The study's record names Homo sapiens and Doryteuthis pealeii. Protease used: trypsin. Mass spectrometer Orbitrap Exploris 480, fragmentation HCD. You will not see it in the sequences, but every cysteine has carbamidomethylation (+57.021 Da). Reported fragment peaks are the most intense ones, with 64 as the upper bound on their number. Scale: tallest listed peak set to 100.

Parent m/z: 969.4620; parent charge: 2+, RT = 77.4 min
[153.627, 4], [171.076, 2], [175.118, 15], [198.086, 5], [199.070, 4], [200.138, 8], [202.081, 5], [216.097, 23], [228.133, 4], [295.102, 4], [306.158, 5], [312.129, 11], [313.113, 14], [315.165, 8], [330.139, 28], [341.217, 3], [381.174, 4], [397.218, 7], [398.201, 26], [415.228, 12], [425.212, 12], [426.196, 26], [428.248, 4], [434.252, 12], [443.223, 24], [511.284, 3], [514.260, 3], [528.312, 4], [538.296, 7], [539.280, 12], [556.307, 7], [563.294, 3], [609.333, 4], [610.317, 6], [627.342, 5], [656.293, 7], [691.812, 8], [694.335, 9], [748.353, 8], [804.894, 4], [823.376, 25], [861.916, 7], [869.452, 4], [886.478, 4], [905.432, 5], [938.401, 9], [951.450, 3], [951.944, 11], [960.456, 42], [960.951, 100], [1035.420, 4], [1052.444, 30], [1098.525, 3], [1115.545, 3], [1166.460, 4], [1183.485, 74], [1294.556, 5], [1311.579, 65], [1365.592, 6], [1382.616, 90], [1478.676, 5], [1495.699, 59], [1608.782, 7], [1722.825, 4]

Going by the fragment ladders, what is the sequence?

Precursor at m/z 969.4620 and 2+, hence neutral mass 1936.909 Da.

y series, C-terminal residue first, counted from water plus a proton (19.018):
y1 175.118: +156.100 = R
y2 306.158: +131.040 = M
y3 434.252: +128.094 = K
y4 563.294: +129.042 = E
y5 694.335: +131.041 = M
y6 823.376: +129.041 = E
y7 938.401: +115.025 = D
y8 1052.444: +114.043 = N
y9 1183.485: +131.041 = M
y10 1311.579: +128.094 = K
y11 1382.616: +71.037 = A
y12 1495.699: +113.083 = L/I
y13 1608.782: +113.083 = L/I
y14 1722.825: +114.043 = N
Beyond the last y ion, up to the whole peptide (MH+): 215.09 = a gap that could be N + T, or Q + S

b series | from N-terminus | start H+ (1.007):
b2 216.097: +215.090 = a gap that could be N + T, or Q + S
b3 330.139: +114.042 = N
b4 443.223: +113.084 = L/I
b5 556.307: +113.084 = L/I
b6 627.342: +71.035 = A
b8 886.478: +259.136 = a gap that could be K + M
b10 1115.545: +229.067 = a gap that could be D + N

That gives {215.090}NLLAKMNDEMEKMR; these steps do not settle the rest. I and L are not distinguished.

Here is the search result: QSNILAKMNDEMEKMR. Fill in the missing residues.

The gap of 215.090 is QS, calculated 215.091.
The peptide's calculated mass is 1936.917 Da.

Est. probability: 99%
Interpreted peaks:
| m/z | ion |
|---|---|
| 175.118 | y1 |
| 198.086 | b2-H2O |
| 199.070 | b2-NH3 |
| 200.138 | int AK |
| 202.081 | int SN |
| 216.097 | b2 |
| 228.133 | int NI |
| 306.158 | y2 |
| 312.129 | b3-H2O |
| 313.113 | b3-NH3 |
| 315.165 | int SNI |
| 330.139 | b3 |
| 341.217 | int NIL |
| 415.228 | a4 |
| 425.212 | b4-H2O |
| 426.196 | b4-NH3 |
| 428.248 | int SNIL |
| 434.252 | y3 |
| 443.223 | b4 |
| 528.312 | a5 |
| 538.296 | b5-H2O |
| 539.280 | b5-NH3 |
| 556.307 | b5 |
| 563.294 | y4 |
| 609.333 | b6-H2O |
| 610.317 | b6-NH3 |
| 627.342 | b6 |
| 656.293 | y10^2+ |
| 691.812 | y11^2+ |
| 694.335 | y5 |
| 748.353 | y12^2+ |
| 804.894 | y13^2+ |
| 823.376 | y6 |
| 861.916 | y14^2+ |
| 869.452 | b8-NH3 |
| 886.478 | b8 |
| 905.432 | y15^2+ |
| 938.401 | y7 |
| 960.456 | prec-H2O^2+ |
| 960.951 | prec-NH3^2+ |
| 1035.420 | y8-NH3 |
| 1052.444 | y8 |
| 1098.525 | b10-NH3 |
| 1115.545 | b10 |
| 1166.460 | y9-NH3 |
| 1183.485 | y9 |
| 1294.556 | y10-NH3 |
| 1311.579 | y10 |
| 1365.592 | y11-NH3 |
| 1382.616 | y11 |
| 1478.676 | y12-NH3 |
| 1495.699 | y12 |
| 1608.782 | y13 |
| 1722.825 | y14 |